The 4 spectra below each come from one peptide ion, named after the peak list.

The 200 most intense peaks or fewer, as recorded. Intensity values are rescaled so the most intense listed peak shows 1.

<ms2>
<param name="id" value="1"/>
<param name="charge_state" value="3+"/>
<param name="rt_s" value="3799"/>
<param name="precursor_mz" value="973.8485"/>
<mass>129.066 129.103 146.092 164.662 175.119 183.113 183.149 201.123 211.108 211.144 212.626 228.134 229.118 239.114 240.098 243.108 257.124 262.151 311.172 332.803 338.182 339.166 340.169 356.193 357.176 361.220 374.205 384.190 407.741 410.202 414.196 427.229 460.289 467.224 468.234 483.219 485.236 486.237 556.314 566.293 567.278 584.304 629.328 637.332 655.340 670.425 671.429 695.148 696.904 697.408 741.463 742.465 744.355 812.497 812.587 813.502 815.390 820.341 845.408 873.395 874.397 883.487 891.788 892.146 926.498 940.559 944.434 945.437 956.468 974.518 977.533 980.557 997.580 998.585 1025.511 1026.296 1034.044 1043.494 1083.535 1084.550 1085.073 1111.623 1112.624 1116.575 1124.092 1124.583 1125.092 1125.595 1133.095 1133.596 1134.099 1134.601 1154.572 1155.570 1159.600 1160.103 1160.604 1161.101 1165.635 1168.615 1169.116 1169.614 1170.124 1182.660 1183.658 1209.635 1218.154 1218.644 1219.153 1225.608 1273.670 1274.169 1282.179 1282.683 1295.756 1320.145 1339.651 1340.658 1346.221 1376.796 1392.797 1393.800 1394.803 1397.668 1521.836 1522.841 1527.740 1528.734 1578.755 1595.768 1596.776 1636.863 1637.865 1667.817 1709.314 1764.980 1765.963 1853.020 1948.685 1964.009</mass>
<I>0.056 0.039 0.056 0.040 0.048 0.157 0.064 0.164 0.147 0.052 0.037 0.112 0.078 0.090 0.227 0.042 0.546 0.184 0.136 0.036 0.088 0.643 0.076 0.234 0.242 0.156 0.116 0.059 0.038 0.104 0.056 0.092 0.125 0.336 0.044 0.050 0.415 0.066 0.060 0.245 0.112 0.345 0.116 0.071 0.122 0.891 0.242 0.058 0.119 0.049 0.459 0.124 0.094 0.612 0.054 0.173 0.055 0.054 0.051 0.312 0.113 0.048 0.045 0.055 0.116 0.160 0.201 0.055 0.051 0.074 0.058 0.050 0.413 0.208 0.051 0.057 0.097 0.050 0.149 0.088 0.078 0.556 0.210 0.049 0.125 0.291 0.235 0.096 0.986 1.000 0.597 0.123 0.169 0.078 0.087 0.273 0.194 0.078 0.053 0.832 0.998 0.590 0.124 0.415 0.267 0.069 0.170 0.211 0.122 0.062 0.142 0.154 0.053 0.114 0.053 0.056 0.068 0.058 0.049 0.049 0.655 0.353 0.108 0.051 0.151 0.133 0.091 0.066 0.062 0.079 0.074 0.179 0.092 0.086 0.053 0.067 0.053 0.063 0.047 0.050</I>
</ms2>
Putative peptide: EVQQVAPTNTSKDEPIANGQAAPIVVSR (prob. 0.99)
Modified residues: none
Theoretical neutral mass: 2918.5098 Da
Protein match: Venom dipeptidyl peptidase 4 (LOC113501552, A0A7E5WD01)
Residues: 469-496
Protein's organism: Trichoplusia ni
Identified fragments:
1133.596,y22(2+) iso1
1169.116,y23(2+) iso1
1133.095,y22(2+)
670.425,y6
1168.615,y23(2+)
1392.797,y14
339.166,b3-H2O
812.497,y8
1134.099,y22(2+) iso2
1169.614,y23(2+) iso2
1111.623,y11
257.124,internal QQ
741.463,y7
485.236,b4
1182.660,y12
997.580,y10
1393.800,y14 iso1
584.304,b5
467.224,b4-H2O
1124.583,y22-NH3(2+)
1160.103,y23-NH3(2+)
1183.658,y12 iso1
566.293,b5-H2O
671.429,y6 iso1
357.176,b3
1125.092,y22-NH3(2+) iso1
356.193,internal VQQ
1112.624,y11 iso1
998.585,y10 iso1
1160.604,y23-NH3(2+) iso1
262.151,y2
1636.863,y16
813.502,y8 iso1
1218.154,y24(2+)
201.123,a2
940.559,y9
361.220,y3
1274.169,y25-NH3(2+) iso1
1521.836,y15
211.108,b2-H2O
1273.670,y25-NH3(2+)
1522.841,y15 iso1
460.289,y4
1124.092,y22-H2O(2+)
1170.124,y23(2+) iso3
742.465,y7 iso1
1134.601,y22(2+) iso3
655.340,b6
696.904,y14(2+)
926.498,y18(2+)
629.328,internal PTNTSK
1282.683,y25(2+) iso1
567.278,b5-NH3
228.134,internal VQ
1394.803,y14 iso2
1034.044,y20(2+)
1125.595,y22-NH3(2+) iso2
1637.865,y16 iso1
427.229,internal QQVA
1527.740,b14
1159.600,y23-H2O(2+)
229.118,b2
1161.101,y23-NH3(2+) iso2
340.169,b3-H2O iso1
637.332,b6-H2O
1209.635,y24-NH3(2+)
1764.980,y17
486.237,b4 iso1
1528.734,b14 iso1
183.149,internal PI-CO
556.314,y11(2+)
384.190,internal APTN
414.196,internal PTNT
1295.756,y13
1282.179,y25(2+)
1165.635,y12-NH3
211.144,internal PI
980.557,y10-NH3
697.408,y14(2+) iso1
1346.221,y26(2+)
175.119,y1
243.108,internal ANG

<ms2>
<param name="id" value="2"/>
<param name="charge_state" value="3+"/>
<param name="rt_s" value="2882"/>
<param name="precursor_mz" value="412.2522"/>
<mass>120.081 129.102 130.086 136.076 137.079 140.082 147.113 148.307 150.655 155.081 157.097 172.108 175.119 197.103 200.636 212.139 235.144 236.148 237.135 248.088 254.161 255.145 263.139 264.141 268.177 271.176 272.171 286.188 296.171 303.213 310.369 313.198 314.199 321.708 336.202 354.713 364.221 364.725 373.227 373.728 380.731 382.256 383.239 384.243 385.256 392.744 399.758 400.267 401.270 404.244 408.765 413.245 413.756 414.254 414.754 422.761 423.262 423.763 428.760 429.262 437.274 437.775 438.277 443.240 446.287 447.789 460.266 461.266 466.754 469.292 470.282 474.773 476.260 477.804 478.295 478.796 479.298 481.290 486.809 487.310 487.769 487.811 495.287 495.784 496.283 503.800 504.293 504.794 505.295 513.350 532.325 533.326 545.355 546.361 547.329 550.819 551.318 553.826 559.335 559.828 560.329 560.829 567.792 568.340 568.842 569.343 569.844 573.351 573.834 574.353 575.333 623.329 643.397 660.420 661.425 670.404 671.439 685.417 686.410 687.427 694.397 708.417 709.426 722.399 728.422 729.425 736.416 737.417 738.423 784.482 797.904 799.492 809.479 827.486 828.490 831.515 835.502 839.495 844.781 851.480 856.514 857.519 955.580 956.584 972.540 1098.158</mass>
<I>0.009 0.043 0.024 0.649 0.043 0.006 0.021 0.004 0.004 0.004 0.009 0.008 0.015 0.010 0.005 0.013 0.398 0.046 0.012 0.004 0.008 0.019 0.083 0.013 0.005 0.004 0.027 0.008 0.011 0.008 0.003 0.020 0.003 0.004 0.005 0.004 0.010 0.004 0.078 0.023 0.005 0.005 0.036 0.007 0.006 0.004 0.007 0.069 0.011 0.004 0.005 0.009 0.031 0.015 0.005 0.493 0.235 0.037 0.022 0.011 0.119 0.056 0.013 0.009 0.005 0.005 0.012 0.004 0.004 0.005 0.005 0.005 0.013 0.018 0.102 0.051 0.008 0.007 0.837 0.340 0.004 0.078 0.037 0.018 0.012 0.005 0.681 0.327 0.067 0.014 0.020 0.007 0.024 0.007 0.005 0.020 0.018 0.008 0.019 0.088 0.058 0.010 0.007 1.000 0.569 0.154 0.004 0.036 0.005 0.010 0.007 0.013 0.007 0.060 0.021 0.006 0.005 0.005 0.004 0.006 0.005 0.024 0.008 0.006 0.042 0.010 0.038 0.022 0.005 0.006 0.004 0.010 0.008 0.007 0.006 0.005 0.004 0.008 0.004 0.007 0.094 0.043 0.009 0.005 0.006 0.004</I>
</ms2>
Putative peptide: VYVGRFIPRK (prob. 0.99)
Modified residues: none
Theoretical neutral mass: 1233.7346 Da
Protein match: Polyadenylate-binding protein (LOC113496349, A0A7E5VT50)
Residues: 169-178
Protein's organism: Trichoplusia ni
Identified fragments:
568.340,y9(2+)
486.809,y8(2+)
136.076,immonium Y
568.842,y9(2+) iso1
235.144,a2
487.310,y8(2+) iso1
569.343,y9(2+) iso2
437.274,y7(2+)
478.295,y8-NH3(2+)
856.514,y7-NH3
559.828,y9-NH3(2+)
263.139,b2
487.811,y8(2+) iso2
400.267,y3
660.420,y5
560.329,y9-NH3(2+) iso1
437.775,y7(2+) iso1
478.796,y8-NH3(2+) iso1
236.148,a2 iso1
137.079,immonium Y iso1
129.102,y1-H2O
857.519,y7-NH3 iso1
383.239,y3-NH3
130.086,y1-NH3
428.760,y7-NH3(2+)
147.113,y1
661.425,y5 iso1
313.198,internal VGR
513.350,y4
438.277,y7(2+) iso2
476.260,internal YVGR
264.141,b2 iso1
460.266,internal VGRF
429.262,y7-NH3(2+) iso1
401.270,y3 iso1
799.492,y6-NH3
560.829,y9-NH3(2+) iso2
955.580,y8-NH3
120.081,immonium F
157.097,internal VG
254.161,internal PR
303.213,y2
286.188,y2-NH3
479.298,y8-NH3(2+) iso2
643.397,y5-NH3
384.243,y3-NH3 iso1
575.333,b5
722.399,b6
956.584,y8-NH3 iso1
382.256,y3-H2O
408.765,y6(2+)
200.636,y3(2+)
569.844,y9(2+) iso3
461.266,internal VGRF iso1
314.199,internal VGR iso1

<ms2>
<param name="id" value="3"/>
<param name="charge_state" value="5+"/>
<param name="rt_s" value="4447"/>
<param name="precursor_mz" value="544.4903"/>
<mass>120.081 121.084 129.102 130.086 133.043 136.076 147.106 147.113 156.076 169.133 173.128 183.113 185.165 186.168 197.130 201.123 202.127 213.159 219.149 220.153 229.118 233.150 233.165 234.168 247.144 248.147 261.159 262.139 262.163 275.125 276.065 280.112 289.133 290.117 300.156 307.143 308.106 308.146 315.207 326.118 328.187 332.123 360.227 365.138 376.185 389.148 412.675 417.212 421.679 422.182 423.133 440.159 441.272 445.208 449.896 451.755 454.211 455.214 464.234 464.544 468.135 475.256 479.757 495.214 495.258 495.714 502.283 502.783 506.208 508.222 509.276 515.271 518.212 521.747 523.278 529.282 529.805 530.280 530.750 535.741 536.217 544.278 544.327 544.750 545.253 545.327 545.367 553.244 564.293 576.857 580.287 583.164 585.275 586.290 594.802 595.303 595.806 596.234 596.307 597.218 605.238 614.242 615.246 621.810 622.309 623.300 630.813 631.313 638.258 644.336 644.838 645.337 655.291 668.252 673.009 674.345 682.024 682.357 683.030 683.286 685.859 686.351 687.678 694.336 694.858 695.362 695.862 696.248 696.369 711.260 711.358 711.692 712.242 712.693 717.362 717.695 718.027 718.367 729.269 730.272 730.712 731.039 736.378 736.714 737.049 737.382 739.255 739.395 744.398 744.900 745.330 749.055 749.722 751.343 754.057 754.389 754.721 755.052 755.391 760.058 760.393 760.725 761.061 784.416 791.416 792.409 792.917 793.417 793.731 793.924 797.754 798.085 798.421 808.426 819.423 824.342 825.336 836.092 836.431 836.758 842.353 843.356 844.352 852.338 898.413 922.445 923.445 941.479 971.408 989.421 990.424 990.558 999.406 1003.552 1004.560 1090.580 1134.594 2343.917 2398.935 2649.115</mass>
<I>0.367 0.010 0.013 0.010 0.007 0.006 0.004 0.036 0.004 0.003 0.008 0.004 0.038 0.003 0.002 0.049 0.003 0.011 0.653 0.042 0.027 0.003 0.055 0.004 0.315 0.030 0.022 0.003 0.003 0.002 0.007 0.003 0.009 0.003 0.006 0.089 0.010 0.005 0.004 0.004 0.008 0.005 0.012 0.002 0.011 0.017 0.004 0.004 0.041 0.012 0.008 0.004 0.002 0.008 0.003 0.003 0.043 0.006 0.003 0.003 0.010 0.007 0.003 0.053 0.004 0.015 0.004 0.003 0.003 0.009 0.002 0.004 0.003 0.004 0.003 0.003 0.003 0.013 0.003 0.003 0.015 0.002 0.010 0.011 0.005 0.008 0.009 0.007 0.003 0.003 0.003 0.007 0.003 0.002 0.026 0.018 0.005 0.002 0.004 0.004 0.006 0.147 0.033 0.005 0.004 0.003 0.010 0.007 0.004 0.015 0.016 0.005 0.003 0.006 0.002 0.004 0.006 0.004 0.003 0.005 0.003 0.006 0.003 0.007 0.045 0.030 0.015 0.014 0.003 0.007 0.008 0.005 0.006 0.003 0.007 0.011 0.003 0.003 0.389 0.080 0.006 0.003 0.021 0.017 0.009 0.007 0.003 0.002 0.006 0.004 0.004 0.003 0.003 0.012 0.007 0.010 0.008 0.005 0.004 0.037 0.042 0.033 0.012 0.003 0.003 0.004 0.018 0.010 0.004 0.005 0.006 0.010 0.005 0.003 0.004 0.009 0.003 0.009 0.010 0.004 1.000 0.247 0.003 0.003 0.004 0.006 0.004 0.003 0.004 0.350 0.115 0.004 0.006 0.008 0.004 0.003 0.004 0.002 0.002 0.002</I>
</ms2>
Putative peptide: VLDLAYARTMPVTVETPTRARDDK (prob. 0.90)
Modified residues: none
Theoretical neutral mass: 2717.4170 Da
Protein match: Uncharacterized protein LOC113492901 isoform X1 (LOC113492901, A0A7E5VDS4)
Residues: 957-980
Protein's organism: Trichoplusia ni
Identified fragments:
694.858,y12(2+)
760.393,y20(3+) iso1
185.165,a2
760.058,y20(3+)
147.113,y1
760.725,y20(3+) iso2
695.362,y12(2+) iso1
594.802,y10(2+)
736.378,y19(3+)
792.917,y14(2+)
595.303,y10(2+) iso1
736.714,y19(3+) iso1
644.838,y11(2+) iso1
695.862,y12(2+) iso2
644.336,y11(2+)
129.102,y1-H2O
530.280,y9(2+)
761.061,y20(3+) iso3
213.159,b2
836.431,y22(3+) iso1
793.417,y14(2+) iso1
130.086,y1-NH3
798.085,y21(3+) iso1
836.092,y22(3+)
737.049,y19(3+) iso2
328.187,b3
1003.552,b9
737.382,y19(3+) iso3
686.351,y12-NH3(2+)
797.754,y21(3+)
744.398,y13(2+)
136.076,immonium Y
682.024,y18(3+)
793.924,y14(2+) iso2
595.806,y10(2+) iso2
645.337,y11(2+) iso2
798.421,y21(3+) iso2
744.900,y13(2+) iso1
502.283,b9(2+)
1134.594,b10
682.357,y18(3+) iso1
596.307,y10(2+) iso3
1004.560,b9 iso1
262.139,y2
479.757,y8(2+)
451.755,b8(2+)
941.479,y8-NH3
685.859,y12-H2O(2+)
502.783,b9(2+) iso1
186.168,a2 iso1
696.369,y12(2+) iso3
586.290,y5-H2O
441.272,b4

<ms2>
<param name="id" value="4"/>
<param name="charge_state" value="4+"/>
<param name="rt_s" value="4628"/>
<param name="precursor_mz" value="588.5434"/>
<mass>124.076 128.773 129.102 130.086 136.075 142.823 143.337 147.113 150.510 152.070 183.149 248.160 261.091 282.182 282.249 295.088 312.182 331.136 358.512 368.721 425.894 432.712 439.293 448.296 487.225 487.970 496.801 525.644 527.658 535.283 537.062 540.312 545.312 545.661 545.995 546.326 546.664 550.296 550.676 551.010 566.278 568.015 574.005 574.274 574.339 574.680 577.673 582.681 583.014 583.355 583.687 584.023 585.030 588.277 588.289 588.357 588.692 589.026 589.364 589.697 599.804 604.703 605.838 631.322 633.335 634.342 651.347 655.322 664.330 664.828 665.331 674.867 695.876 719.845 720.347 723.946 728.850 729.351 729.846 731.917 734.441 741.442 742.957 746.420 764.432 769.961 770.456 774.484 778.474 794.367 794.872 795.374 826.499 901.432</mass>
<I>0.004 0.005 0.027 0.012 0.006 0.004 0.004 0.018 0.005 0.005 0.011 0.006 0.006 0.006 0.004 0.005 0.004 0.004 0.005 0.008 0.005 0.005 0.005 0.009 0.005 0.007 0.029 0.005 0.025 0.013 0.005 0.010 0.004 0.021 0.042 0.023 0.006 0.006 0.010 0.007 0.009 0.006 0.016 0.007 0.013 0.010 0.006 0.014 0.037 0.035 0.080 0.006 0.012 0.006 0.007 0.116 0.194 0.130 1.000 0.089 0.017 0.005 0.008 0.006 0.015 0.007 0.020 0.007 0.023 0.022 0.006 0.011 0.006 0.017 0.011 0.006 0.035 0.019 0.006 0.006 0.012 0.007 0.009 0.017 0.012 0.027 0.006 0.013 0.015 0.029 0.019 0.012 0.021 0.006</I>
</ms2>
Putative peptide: LGEHLTIMEEETRFVSSGSTK (prob. 0.99)
Modified residues: none
Theoretical neutral mass: 2350.1475 Da
Protein match: GATOR complex protein NPRL2-like (LOC113504071, A0A7E5WMI3)
Residues: 143-163
Protein's organism: Trichoplusia ni
Identified fragments:
728.850,y13(2+)
794.367,y14(2+)
129.102,y1-H2O
664.330,y12(2+)
664.828,y12(2+) iso1
651.347,b6
794.872,y14(2+) iso1
729.351,y13(2+) iso1
147.113,y1
746.420,b7-H2O
599.804,y11(2+)
719.845,y13-H2O(2+)
633.335,b6-H2O
535.283,y10(2+)
795.374,y14(2+) iso2
764.432,b7
130.086,y1-NH3
720.347,y13-H2O(2+) iso1
566.278,y6
634.342,b6-H2O iso1
655.322,y12-H2O(2+)
729.846,y13(2+) iso2
665.331,y12(2+) iso2
901.432,y16(2+)
550.296,b5
248.160,y2

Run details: The origin of the sample is Trichoplusia ni. Recorded for this sample: strain: High Five cells; material: purified recombinant human UBR4/KCMF1/CALM1 complex with copurified insect proteins; extract: HisTrap affinity and size-exclusion purification. Proteolytic enzyme: trypsin. Instrument: Orbitrap Exploris 480; fragmentation: HCD.